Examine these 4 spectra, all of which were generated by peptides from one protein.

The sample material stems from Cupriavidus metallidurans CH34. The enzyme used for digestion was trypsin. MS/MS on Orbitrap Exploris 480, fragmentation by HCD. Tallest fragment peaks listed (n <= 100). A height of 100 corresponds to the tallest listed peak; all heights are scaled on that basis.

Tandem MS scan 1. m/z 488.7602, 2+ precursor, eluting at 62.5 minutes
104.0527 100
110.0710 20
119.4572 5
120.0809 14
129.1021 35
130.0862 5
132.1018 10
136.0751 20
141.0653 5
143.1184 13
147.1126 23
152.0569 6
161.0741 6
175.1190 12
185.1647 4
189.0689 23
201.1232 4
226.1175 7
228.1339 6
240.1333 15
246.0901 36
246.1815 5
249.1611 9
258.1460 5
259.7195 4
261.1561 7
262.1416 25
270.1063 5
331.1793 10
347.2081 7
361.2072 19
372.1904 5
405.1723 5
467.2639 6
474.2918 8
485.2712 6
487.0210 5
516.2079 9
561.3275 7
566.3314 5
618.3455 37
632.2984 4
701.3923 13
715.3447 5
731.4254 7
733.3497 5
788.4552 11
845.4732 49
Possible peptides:
1. MGGLGSLVDK, high
What each peak is:
147.1126 y1
262.1416 y2
361.2072 y3
474.2918 y4
561.3275 y5
618.3455 y6
731.4254 y7
788.4552 y8
845.4732 y9
189.0689 b2
246.0901 b3
129.1021 y1-18
130.0862 y1-17
161.0741 a2
201.1232 SL internal
228.1339 GGL internal
240.1333 LGS-18 internal
258.1460 LGS internal
104.0527 M immonium

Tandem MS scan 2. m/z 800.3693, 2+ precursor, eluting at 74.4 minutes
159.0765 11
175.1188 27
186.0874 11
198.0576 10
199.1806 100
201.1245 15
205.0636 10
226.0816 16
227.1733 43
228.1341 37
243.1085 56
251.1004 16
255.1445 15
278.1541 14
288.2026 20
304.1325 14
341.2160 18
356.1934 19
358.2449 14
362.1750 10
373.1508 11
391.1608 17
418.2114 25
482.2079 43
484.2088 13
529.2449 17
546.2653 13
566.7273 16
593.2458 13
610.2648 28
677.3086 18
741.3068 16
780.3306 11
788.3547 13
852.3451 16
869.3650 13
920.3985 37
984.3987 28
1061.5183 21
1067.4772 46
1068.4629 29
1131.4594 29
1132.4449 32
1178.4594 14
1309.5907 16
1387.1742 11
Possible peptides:
1. LLNQFDQMQGM[Oxidation]MK, fairly high
2. LLNQFDQMQGMM[Oxidation]K, very low
What each peak is for the leading candidate:
278.1541 y2
482.2079 y4
610.2648 y5
741.3068 y6
869.3650 y7
984.3987 y8
1131.4594 y9
227.1733 b2
341.2160 b3
418.2114 y4-64
546.2653 y5-64
593.2458 y5-17
677.3086 y6-64
852.3451 y7-17
920.3985 y8-64
199.1806 a2
356.1934 LNQ internal
391.1608 QFD internal

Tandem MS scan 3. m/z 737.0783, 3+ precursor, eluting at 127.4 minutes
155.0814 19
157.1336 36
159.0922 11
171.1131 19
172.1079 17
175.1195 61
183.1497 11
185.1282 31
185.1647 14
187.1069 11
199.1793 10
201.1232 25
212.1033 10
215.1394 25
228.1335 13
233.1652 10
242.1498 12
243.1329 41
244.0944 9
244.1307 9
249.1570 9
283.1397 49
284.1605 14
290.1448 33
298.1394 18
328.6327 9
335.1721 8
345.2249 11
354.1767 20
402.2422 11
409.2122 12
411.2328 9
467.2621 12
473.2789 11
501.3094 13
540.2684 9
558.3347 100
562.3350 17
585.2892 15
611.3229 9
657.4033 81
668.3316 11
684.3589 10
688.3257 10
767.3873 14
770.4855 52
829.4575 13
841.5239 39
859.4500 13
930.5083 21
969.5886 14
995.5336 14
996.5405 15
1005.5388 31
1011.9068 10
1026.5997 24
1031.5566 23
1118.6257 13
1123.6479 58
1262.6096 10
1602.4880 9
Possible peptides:
1. ALGEDVVTSLTPGQALVGVVQR, high
What each peak is:
175.1195 y1
402.2422 y3
501.3094 y4
558.3347 y5
657.4033 y6
770.4855 y7
841.5239 y8
969.5886 y9
1026.5997 y10
1123.6479 y11
562.3350 y11^2
185.1282 b2
242.1498 b3
585.2892 b6
684.3589 b7
767.3873 b8-18
157.1336 a2
155.0814 PG internal
171.1131 LG internal
201.1232 VT internal
215.1394 LT internal
228.1335 VQ internal
283.1397 PGQ internal
354.1767 PGQA internal
467.2621 PGQAL internal

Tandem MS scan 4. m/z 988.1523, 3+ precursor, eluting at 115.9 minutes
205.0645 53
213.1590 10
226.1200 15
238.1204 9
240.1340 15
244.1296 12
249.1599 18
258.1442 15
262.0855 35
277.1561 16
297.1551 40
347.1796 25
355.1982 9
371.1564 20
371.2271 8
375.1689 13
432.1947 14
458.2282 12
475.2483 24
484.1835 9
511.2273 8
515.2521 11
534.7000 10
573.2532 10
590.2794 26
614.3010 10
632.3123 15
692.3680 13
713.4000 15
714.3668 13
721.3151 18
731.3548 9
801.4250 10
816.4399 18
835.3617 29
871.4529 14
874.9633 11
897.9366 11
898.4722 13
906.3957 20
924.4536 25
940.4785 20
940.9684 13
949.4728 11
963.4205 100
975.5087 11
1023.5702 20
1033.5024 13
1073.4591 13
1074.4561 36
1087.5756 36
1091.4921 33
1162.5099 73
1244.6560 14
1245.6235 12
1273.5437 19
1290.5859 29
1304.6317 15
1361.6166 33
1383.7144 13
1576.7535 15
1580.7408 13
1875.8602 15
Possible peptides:
1. M[Oxidation]GGLGSLVDKLPAQFAAQAQGANMDQAEK, high
What each peak is:
475.2483 y4
590.2794 y5
721.3151 y6
835.3617 y7
906.3957 y8
963.4205 y9
1091.4921 y10
1162.5099 y11
1290.5859 y12
1361.6166 y13
1875.8602 y18
205.0645 b2
262.0855 b3
375.1689 b4
432.1947 b5
632.3123 b7
1087.5756 b11
1383.7144 b14
692.3680 b14^2
801.4250 b16^2
258.1442 y2-18
458.2282 y4-17
573.2532 y5-17
1073.4591 y10-18
1074.4561 y10-17
1273.5437 y12-17
614.3010 b7-18
213.1590 LV internal
244.1296 DK internal
297.1551 PAQ internal
371.2271 LGSL internal

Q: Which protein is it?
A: Signal recognition particle protein (ffh, Q1LIR0).

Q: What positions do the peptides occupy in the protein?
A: ALGEDVVTSLTPGQALVGVVQR (59-80), MGGLGSLVDK (351-360), MGGLGSLVDKLPAQFAAQAQGANMDQAEK (351-379), LLNQFDQMQGMMK (424-436).

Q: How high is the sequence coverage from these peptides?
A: Together they cover 64 out of 463 residues (14%).